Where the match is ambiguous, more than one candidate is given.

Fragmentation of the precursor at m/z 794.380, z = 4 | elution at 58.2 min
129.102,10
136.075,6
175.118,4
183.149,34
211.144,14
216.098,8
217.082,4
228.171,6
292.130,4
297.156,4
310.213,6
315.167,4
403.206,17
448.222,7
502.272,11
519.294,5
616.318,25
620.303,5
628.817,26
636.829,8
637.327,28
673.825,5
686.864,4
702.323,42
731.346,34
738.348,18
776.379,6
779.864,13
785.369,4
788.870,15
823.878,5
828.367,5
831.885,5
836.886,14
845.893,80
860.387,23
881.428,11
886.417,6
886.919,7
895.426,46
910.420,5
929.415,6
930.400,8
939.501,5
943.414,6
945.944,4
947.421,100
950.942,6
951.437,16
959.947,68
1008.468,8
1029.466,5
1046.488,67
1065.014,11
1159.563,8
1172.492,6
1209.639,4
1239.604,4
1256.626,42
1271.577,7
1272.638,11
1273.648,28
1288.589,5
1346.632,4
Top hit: VKYQPVSHYEDETNVEPIVSEDNVNNR (prob. 99%)
PTMs: none
Calculated monoisotopic mass: 3173.4901 Da
Share of listed intensity explained: 76%
Protein match: Rho termination factor-like N-terminal domain-containing protein (KIW84_061499, A0A9D5A4I8)
Organism: Pisum sativum
Measured neutral mass: 3173.491 Da
Residues the ladder does not order: V1-K2, Y3-Q4, P5-H8, Y9-D11
Labelled peaks: 136.075: imm(Y), 175.118: y1, 211.144: b2-NH3, 216.098: internal-TN, 217.082: internal-SE, 228.171: b2, 292.130: internal-YQ, 297.156: internal-TNV-H2O, 310.213: internal-PIV, 315.167: internal-TNV, 403.206: y3, 502.272: y4, 519.294: b4, 616.318: y5, 620.303: y11-NH3++, 628.817: y11++, 673.825: b11++, 731.346: y6, 738.348: b12++, 779.864: b13-H2O++, 788.870: b13++, 836.886: b14-H2O++, 845.893: b14++, 860.387: y7, 886.417: b15-H2O++, 886.919: b15-NH3++, 895.426: b15++, 929.415: y8-H2O, 930.400: y8-NH3, 939.501: b8, 947.421: y8, 950.942: b16-H2O++, 951.437: b16-NH3++, 959.947: b16++, 1008.468: b17++, 1029.466: y9-NH3, 1046.488: y9, 1065.014: b18++, 1159.563: y10, 1239.604: y11-NH3, 1256.626: y11, 1271.577: b22-NH3++, 1346.632: b11

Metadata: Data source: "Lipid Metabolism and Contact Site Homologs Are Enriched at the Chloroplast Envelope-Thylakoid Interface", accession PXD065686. Organism of origin: Lathyrus oleraceus. Sample conditions: material: chloroplast membrane fraction; extract: sucrose gradient membrane fraction, in-gel tryptic digest. Digest: trypsin. Spectra from Orbitrap Eclipse.